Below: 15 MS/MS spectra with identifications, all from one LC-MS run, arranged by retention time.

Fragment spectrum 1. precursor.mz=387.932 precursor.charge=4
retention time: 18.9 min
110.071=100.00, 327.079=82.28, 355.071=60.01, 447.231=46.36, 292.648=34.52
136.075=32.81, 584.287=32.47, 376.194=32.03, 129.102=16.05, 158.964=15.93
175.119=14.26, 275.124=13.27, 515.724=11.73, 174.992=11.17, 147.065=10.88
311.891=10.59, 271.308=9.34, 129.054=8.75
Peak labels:
175.119  y(1) +R
376.194  y(3) +SN
447.231  y(4) +A
584.287  y(5) +H
292.648  y(5)²⁺
515.724  y(9)-NH3²⁺
275.124  internal-HH
110.071  imm H
136.075  imm Y
Peptide: LHHNQDGYHASNR
Probability correct: 90%
Other possibilities: nothing close
Elemental formula: C64H93N25O21 | Explained intensity: 59% | Protein's organism: Saccharomyces cerevisiae

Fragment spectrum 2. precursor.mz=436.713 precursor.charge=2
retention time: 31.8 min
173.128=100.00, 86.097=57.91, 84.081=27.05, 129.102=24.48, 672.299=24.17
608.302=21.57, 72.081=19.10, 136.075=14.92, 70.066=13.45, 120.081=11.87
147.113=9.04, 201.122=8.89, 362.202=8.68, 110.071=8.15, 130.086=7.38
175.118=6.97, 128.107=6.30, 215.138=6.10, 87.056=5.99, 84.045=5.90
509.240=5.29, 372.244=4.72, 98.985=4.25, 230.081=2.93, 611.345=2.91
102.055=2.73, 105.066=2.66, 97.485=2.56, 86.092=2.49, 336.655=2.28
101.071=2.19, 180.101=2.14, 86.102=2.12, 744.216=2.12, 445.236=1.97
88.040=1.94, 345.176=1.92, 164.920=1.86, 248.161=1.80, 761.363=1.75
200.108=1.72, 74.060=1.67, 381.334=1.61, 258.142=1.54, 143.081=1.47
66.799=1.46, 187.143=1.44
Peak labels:
147.113  y(1) +K
248.161  y(2) +T
362.202  y(3) +N
509.240  y(4) +M(ox)
672.299  y(5) +Y
336.655  y(5)²⁺
201.122  b(2) +SI
129.102  y(1)-H2O
130.086  y(1)-NH3
345.176  y(3)-NH3
608.302  y(5)-CH4SO
173.128  a(2)
74.060  imm T
84.081  imm K-NH3
86.097  imm L/I
87.056  imm N
136.075  imm Y
Peptide: SIYM(ox)NTK
Probability correct: 99%
Other possibilities: nothing close
Elemental formula: C37H61N9O13S | Explained intensity: 72% | Protein's organism: Saccharomyces cerevisiae

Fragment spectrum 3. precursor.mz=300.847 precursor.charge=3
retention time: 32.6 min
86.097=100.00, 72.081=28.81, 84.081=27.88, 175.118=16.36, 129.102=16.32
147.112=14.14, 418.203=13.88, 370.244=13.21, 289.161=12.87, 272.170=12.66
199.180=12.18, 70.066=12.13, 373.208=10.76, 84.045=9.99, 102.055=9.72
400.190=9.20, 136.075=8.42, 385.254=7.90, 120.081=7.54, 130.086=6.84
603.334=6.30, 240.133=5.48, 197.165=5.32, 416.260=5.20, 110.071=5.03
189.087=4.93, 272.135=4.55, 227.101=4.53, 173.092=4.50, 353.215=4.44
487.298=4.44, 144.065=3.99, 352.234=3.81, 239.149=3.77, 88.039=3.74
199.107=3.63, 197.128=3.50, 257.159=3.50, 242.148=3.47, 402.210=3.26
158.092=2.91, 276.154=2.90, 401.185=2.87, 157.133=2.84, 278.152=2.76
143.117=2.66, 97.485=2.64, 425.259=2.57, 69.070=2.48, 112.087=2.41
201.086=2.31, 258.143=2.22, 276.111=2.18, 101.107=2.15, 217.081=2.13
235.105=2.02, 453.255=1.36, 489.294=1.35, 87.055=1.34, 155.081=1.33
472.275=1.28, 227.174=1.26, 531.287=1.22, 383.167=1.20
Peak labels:
175.118  y(1) +R
289.161  y(2) +N
418.203  y(3) +E
531.287  y(4) +L
257.159  b(2) +KQ
370.244  b(3) +L
158.092  y(1)-NH3
272.135  y(2)-NH3
400.190  y(3)-H2O
239.149  b(2)-H2O
240.133  b(2)-NH3
120.081  b(2)-H2O²⁺
352.234  b(3)-H2O
353.215  b(3)-NH3
101.107  a(1)
199.180  internal-LL-CO
227.174  internal-LL
242.148  internal-QL
84.045  imm E-H2O
84.081  imm K-NH3
86.097  imm L/I
87.055  imm N
102.055  imm E
112.087  imm R-NH3
Peptide: KQLLENR
Probability correct: 99%
Other possibilities: nothing close
Elemental formula: C38H69N13O12 | Explained intensity: 56%

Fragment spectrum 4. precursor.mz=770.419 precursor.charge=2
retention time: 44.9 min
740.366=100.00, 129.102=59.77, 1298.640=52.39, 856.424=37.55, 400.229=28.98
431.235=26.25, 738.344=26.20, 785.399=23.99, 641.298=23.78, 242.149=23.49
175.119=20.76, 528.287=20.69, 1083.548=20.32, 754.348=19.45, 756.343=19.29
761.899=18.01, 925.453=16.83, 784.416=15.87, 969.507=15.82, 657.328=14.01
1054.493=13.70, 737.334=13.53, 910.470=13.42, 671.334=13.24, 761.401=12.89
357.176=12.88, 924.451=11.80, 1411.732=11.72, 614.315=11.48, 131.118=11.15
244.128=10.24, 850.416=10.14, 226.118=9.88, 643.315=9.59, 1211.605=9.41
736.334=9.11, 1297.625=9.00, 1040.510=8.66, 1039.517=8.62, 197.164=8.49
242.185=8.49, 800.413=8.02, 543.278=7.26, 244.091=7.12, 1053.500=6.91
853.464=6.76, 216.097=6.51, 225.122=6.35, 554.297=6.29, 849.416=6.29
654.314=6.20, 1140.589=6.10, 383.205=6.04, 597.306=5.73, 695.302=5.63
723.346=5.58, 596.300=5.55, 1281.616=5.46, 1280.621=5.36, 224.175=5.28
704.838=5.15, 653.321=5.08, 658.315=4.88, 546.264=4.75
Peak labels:
175.119  y(1) +R
400.229  y(3) +PQ
528.287  y(4) +Q
657.328  y(5) +E
856.424  y(7) +AQ
969.507  y(8) +L
1083.548  y(9) +N
1211.605  y(10) +Q
1298.640  y(11) +S
1411.732  y(12) +L
242.185  b(2) +KL
1140.589  b(10)
383.205  y(3)-NH3
597.306  y(10)-H2O²⁺
1280.621  y(11)-H2O
1281.616  y(11)-NH3
224.175  b(2)-H2O
554.297  b(5)-NH3
761.401  prec-H2O²⁺
761.899  prec-NH3²⁺
Peptide: KLSQNLAQEQPQR
Probability correct: 99%
Other possibilities: nothing close
Elemental formula: C64H110N22O22 | Explained intensity: 33% | Protein's organism: Saccharomyces cerevisiae

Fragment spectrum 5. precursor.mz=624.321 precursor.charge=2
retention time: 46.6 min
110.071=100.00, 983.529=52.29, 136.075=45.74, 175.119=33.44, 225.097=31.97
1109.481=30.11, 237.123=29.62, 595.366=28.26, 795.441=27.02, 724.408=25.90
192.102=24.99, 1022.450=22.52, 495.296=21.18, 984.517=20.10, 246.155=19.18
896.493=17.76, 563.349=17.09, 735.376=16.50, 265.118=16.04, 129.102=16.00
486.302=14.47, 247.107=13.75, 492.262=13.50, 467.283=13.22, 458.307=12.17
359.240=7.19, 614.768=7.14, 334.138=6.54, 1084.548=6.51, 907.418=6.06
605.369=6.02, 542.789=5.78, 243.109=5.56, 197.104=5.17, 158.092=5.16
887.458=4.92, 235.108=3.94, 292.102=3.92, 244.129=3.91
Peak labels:
175.119  y(1) +R
359.240  y(3) +AI
458.307  y(4) +V
595.366  y(5) +H
724.408  y(6) +E
795.441  y(7) +A
896.493  y(8) +T
983.529  y(9) +S
492.262  y(9)²⁺
542.789  y(10)²⁺ +T
265.118  b(2) +YT
158.092  y(1)-NH3
247.107  b(2)-H2O
334.138  b(3)-H2O
237.123  a(2)
110.071  imm H
136.075  imm Y
Peptide: YTSTAEHVAIR
Probability correct: 99%
Other possibilities: nothing close
Elemental formula: C54H86N16O18 | Explained intensity: 59% | Protein's organism: Saccharomyces cerevisiae

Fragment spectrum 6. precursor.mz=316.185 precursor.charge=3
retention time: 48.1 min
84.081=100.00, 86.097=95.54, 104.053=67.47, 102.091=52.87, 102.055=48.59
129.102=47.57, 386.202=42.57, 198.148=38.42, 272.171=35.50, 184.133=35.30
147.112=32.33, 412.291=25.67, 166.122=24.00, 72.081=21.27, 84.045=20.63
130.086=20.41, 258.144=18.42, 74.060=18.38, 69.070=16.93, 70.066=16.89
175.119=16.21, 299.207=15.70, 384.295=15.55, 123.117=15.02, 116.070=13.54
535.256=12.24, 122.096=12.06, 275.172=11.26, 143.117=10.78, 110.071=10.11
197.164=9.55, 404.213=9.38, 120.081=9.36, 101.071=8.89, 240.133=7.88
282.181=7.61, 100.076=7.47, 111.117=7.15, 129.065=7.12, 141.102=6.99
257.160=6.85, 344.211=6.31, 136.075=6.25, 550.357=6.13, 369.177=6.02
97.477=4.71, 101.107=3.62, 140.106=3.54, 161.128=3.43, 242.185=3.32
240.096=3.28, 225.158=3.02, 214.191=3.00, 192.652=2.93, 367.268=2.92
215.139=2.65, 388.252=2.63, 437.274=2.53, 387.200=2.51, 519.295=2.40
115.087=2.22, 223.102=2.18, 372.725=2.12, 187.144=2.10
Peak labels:
147.112  y(1) +K
74.060  y(1)²⁺
275.172  y(2) +Q
404.213  y(3) +E
535.256  y(4) +M
242.185  b(2) +KL
299.207  b(3) +G
412.291  b(4) +I
272.171  b(5)²⁺ +M
129.102  y(1)-H2O
130.086  y(1)-NH3
257.160  y(2)-H2O
258.144  y(2)-NH3
386.202  y(3)-H2O
225.158  b(2)-NH3
282.181  b(3)-NH3
141.102  b(3)-H2O²⁺
101.107  a(1)
214.191  a(2)
384.295  a(4)
84.045  imm E-H2O
84.081  imm K-NH3
86.097  imm L/I
101.071  imm Q
102.055  imm E
104.053  imm M
Peptide: KLGIMEQK
Probability correct: 99%
Other possibilities: nothing close
Elemental formula: C41H75N11O12S | Explained intensity: 63% | Protein's organism: Saccharomyces cerevisiae

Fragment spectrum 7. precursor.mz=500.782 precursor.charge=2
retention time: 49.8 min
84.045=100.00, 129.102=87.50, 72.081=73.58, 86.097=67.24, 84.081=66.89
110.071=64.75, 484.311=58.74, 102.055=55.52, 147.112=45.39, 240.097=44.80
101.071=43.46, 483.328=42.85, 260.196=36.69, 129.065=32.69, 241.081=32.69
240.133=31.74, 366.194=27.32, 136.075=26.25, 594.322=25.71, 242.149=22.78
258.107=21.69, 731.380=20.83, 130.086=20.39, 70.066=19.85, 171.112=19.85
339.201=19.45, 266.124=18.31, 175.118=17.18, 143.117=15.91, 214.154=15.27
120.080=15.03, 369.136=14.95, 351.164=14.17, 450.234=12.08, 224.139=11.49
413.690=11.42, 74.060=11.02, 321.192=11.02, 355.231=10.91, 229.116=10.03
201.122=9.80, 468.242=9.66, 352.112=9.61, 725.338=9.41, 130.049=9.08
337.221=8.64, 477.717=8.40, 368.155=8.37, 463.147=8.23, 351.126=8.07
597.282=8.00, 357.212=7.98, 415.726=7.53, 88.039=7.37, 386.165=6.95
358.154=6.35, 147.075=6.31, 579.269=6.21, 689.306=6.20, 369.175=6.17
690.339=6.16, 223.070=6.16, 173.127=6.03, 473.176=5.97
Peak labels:
147.112  y(1) +K
594.322  y(6)
731.380  y(7) +H
366.194  y(7)²⁺
415.726  y(8)²⁺ +V
171.112  b(2) +VA
129.102  y(1)-H2O
130.086  y(1)-NH3
357.212  y(4)-NH3
143.117  a(2)
72.081  imm V
84.081  imm K-NH3
86.097  imm L/I
110.071  imm H
136.075  imm Y
Peptide: VAVHGYLGGK
Probability correct: 90%
Other possibilities: nothing close
Elemental formula: C46H73N13O12 | Explained intensity: 39% | Protein's organism: Saccharomyces cerevisiae

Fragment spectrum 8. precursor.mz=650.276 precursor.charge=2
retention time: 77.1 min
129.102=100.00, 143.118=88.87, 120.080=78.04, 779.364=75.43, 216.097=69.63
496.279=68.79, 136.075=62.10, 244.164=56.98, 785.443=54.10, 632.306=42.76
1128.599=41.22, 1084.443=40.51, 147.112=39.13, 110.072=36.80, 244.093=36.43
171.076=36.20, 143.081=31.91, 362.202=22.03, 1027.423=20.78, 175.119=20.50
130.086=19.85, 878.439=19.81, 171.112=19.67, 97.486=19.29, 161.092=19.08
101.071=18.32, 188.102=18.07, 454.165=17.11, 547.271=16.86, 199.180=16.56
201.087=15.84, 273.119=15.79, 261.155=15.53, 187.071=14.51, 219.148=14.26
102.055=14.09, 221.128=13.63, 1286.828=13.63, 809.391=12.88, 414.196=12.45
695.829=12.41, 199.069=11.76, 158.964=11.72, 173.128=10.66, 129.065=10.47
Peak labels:
147.112  y(1) +K
261.155  y(2) +N
632.306  y(6)
779.364  y(7) +F
878.439  y(8) +V
1027.423  y(9) +C(mmts)
1084.443  y(10) +G
216.097  b(2) +NT
273.119  b(3) +G
129.102  y(1)-H2O
130.086  y(1)-NH3
199.069  b(2)-NH3
188.102  a(2)
120.080  imm F
Peptide: NTGC(mmts)VFANDANK
Probability correct: 99%
Other possibilities: nothing close
Elemental formula: C52H82N16O19S2 | Explained intensity: 40% | Protein's organism: Saccharomyces cerevisiae

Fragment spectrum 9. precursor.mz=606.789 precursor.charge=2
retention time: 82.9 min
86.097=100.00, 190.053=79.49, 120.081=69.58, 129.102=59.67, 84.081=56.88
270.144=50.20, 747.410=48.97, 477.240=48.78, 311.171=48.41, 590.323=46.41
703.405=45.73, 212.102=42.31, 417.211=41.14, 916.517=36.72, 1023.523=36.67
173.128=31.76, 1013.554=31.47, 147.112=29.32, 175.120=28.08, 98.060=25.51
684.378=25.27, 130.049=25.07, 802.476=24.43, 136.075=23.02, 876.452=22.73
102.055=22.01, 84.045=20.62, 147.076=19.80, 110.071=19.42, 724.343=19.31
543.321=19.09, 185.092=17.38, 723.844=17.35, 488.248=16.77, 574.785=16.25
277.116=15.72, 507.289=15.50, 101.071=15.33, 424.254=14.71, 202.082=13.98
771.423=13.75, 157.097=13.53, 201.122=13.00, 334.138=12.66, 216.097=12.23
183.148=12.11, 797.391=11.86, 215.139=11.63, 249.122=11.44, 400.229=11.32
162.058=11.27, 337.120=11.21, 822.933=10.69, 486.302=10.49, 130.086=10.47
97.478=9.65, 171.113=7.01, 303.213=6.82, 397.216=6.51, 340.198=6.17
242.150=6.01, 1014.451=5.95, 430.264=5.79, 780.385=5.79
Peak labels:
147.112  y(1) +K
486.302  y(4) +PNK
543.321  y(5) +G
747.410  y(7) +GF
876.452  y(8) +E
1023.523  y(9) +F
190.053  b(1) +(ac)-M(ox)
337.120  b(2) +F
129.102  y(1)-H2O
130.086  y(1)-NH3
162.058  a(1)
574.785  prec-CH4SO²⁺
334.138  internal-FEG
340.198  internal-PNK
397.216  internal-GPNK
84.045  imm E-H2O
84.081  imm K-NH3
102.055  imm E
120.081  imm F
Peptide: (ac)-M(ox)FEGFGPNKK
Probability correct: 99%
Other possibilities: nothing close
Elemental formula: C55H81N13O16S | Explained intensity: 35% | Protein's organism: Saccharomyces cerevisiae
Apparently also in the isolation window: TVPNVIIGGTSR, charge 2, m/z 607.35; its peaks: y(1) 175.120, b(2) 201.122, y(5) 477.240, y(6) 590.323, y(7) 703.405, y(8) 802.476, y(9) 916.517

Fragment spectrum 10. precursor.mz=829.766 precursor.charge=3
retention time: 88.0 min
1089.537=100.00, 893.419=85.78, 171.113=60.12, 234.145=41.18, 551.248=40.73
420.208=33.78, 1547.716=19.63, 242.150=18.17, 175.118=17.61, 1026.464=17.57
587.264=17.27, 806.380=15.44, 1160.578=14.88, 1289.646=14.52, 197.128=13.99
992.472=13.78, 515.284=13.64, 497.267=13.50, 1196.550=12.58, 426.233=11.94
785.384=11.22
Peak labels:
806.380  y(7)
893.419  y(8) +S
992.472  y(9) +V
1089.537  y(10) +P
1160.578  y(11) +A
1289.646  y(12) +E
1547.716  y(14) +EE
171.113  b(2) +VA
242.150  b(3) +A
515.284  b(6) +TTA
426.233  b(5)-H2O
497.267  b(6)-H2O
197.128  internal-PV
Peptide: VAATTAVVVKEEEAPVSTSNELDK
Probability correct: 90%
Other possibilities: nothing close
Elemental formula: C106H179N27O41 | Explained intensity: 67% | Protein's organism: Saccharomyces cerevisiae

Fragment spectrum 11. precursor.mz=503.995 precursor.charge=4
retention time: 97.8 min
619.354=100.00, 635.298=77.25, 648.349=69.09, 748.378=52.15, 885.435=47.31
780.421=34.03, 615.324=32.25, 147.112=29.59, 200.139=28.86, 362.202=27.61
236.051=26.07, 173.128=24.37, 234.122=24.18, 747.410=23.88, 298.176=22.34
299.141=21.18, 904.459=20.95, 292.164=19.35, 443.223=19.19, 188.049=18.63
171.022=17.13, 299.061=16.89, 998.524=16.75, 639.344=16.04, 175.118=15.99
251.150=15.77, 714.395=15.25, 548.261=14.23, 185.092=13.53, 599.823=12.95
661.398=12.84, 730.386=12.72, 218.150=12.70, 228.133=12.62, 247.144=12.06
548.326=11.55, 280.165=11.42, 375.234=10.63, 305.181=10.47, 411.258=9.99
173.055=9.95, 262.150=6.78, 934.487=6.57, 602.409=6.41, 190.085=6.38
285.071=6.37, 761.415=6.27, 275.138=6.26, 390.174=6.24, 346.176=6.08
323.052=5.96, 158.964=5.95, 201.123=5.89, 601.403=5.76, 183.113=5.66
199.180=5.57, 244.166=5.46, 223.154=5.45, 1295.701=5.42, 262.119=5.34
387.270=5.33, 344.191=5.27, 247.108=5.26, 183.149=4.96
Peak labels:
147.112  y(1) +K
218.150  y(2) +A
305.181  y(3) +S
362.202  y(4) +G
548.261  y(6) +GE
635.298  y(7) +S
748.378  y(8) +L
885.435  y(9) +H
443.223  y(9)²⁺
998.524  y(10) +L
599.823  y(12)²⁺ +SI
1295.701  y(13) +P
648.349  y(13)²⁺
200.139  y(2)-H2O
201.123  y(2)-NH3
344.191  y(4)-H2O
639.344  y(13)-H2O²⁺
236.051  a(2)
185.092  internal-PS
223.154  internal-LH-CO
251.150  internal-LH
280.165  internal-PSI-H2O
292.164  internal-YK
298.176  internal-PSI
411.258  internal-PSIL
661.398  internal-PSILHL
Peptide: NC(mmts)YYKPSILHLSGEGSAK
Probability correct: 99%
Other possibilities: nothing close
Elemental formula: C88H137N23O27S2 | Explained intensity: 52% | Protein's organism: Saccharomyces cerevisiae

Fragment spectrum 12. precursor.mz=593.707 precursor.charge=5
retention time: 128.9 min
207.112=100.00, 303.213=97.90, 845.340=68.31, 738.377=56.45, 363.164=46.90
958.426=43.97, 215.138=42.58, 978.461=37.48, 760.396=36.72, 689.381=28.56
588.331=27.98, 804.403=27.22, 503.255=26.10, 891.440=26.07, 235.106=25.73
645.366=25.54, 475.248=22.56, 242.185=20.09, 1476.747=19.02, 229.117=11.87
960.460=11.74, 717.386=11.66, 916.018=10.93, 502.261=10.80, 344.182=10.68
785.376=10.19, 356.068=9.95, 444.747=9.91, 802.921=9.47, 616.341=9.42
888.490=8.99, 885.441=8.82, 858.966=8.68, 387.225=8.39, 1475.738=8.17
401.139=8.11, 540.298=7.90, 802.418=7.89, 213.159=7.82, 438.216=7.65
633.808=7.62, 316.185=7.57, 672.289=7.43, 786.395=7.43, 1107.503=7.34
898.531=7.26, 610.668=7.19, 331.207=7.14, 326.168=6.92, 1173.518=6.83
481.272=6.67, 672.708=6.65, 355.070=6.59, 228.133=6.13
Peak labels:
303.213  y(2) +KR
645.366  y(5) +IND
760.396  y(6) +D
888.490  y(7) +K
444.747  y(7)²⁺
502.261  y(8)²⁺ +D
1475.738  y(12)
738.377  y(12)²⁺
802.418  y(13)²⁺ +K
858.966  y(14)²⁺ +L
610.668  y(15)³⁺ +I
672.708  y(17)³⁺ +SV
235.106  b(2) +SF
363.164  b(3) +Q
845.340  b(8)-NH3
207.112  a(2)
213.159  internal-VI
228.133  internal-QV
229.117  internal-DI
242.185  internal-LK
387.225  internal-SSVI
401.139  internal-GNND
802.921  y(13)²⁺ M+1
Peptide: SFQVGNNDSSVILKPLFDDKDINDKR
Probability correct: 90%
Other possibilities: nothing close
Elemental formula: C129H206N36O44 | Explained intensity: 55% | Protein's organism: Saccharomyces cerevisiae

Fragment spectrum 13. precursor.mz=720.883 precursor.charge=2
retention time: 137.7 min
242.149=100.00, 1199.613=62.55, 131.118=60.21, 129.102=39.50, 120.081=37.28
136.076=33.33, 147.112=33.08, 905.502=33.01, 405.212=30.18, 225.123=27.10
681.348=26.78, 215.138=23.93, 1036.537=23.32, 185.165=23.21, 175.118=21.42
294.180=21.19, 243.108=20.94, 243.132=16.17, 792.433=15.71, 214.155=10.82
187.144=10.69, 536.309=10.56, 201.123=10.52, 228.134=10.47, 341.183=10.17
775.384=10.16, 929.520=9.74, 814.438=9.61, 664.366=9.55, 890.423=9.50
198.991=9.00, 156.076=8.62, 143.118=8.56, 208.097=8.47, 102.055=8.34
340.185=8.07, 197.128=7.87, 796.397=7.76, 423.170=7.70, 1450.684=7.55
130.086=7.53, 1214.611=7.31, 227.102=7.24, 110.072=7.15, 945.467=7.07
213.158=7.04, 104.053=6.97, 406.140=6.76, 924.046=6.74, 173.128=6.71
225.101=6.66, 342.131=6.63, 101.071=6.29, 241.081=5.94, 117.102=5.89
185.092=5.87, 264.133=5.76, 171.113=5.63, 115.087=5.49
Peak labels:
147.112  y(1) +K
294.180  y(2) +F
536.309  y(4) +LE
664.366  y(5) +Q
792.433  y(6) +Q
905.502  y(7) +L
1036.537  y(8) +M
1199.613  y(9) +Y
242.149  b(2) +IQ
405.212  b(3) +Y
129.102  y(1)-H2O
130.086  y(1)-NH3
775.384  y(6)-NH3
225.123  b(2)-NH3
214.155  a(2)
215.138  internal-LE-CO
243.132  internal-LE
423.170  internal-QYM
101.071  imm Q
102.055  imm E
104.053  imm M
120.081  imm F
136.076  imm Y
Peptide: IQYMLQQLEFK
Probability correct: 99%
Other possibilities: nothing close
Elemental formula: C67H105N15O18S | Explained intensity: 59% | Protein's organism: Saccharomyces cerevisiae

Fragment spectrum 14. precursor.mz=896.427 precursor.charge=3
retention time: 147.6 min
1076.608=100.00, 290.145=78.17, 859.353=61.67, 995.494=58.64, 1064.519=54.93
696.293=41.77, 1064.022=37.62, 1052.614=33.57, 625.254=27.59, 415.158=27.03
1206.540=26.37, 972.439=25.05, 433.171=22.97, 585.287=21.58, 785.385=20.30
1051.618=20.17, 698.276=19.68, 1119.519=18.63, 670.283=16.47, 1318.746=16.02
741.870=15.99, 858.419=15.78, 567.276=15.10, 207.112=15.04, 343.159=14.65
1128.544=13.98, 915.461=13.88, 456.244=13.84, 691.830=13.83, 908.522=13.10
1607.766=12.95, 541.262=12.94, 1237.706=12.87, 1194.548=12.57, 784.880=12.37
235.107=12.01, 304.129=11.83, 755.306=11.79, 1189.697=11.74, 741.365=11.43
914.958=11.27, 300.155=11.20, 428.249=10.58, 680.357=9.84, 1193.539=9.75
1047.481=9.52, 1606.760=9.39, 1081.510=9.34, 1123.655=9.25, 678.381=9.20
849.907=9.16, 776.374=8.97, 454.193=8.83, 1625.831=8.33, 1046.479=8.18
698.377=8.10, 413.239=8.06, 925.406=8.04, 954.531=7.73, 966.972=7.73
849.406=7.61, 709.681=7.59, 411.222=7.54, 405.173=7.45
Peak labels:
290.145  y(2) +DR
405.173  y(3) +D
625.254  y(5) +GY
696.293  y(6) +A
859.353  y(7) +Y
972.439  y(8) +I
1119.519  y(9) +F
1206.540  y(10) +S
1606.760  y(14)
966.972  y(17)²⁺ +GLR
995.494  y(18)²⁺ +G
1064.022  y(19)²⁺ +H
433.171  b(4)
698.276  b(6) +QH
755.306  b(7) +G
925.406  b(9) +GL
1081.510  b(10) +R
541.262  b(10)²⁺
691.830  b(13)²⁺ +PFG
741.365  b(14)²⁺ +V
784.880  b(15)²⁺ +S
858.419  b(16)²⁺ +F
914.958  b(17)²⁺ +I
415.158  b(4)-H2O
776.374  b(15)-NH3²⁺
849.406  b(16)-H2O²⁺
849.907  b(16)-NH3²⁺
304.129  a(3)
207.112  internal-SF-CO
235.107  internal-SF
741.870  b(14)²⁺ M+1
785.385  b(15)²⁺ M+1
915.461  b(17)²⁺ M+1
1064.519  y(19)²⁺ M+1
1607.766  y(14) M+1
Peptide: (pyro)-QGYTQHGGLRPFGVSFIYAGYDDR
Probability correct: 99%
Other possibilities: nothing close
Elemental formula: C123H171N33O36 | Explained intensity: 63% | Protein's organism: Saccharomyces cerevisiae

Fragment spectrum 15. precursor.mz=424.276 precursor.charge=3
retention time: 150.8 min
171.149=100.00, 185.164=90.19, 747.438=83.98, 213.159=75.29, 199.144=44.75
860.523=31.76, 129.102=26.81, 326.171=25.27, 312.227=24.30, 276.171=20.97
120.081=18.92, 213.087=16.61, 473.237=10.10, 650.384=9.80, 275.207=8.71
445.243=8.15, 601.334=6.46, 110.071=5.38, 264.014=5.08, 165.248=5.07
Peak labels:
275.207  y(2) +KK
650.384  y(5) +DIF
747.438  y(6) +P
860.523  y(7) +I
199.144  b(2) +VV
312.227  b(3) +L
129.102  y(1)-H2O
171.149  a(2)
185.164  internal-VL-CO
213.087  internal-PD
213.159  internal-VL
276.171  internal-FK
326.171  internal-IPD
473.237  internal-PDIF
601.334  internal-PDIFK
120.081  imm F
Peptide: VVLVIPDIFKK
Probability correct: 99%
Other possibilities: nothing close
Elemental formula: C63H107N13O14 | Explained intensity: 96% | Protein's organism: Saccharomyces cerevisiae

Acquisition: Sample: Saccharomyces cerevisiae. Sample conditions: material: whole cell lysate, affinity pulldown eluate; medium: YPD; time: mid-exponential phase. Proteolytic enzyme: trypsin. Instrument for these spectra: Q Exactive.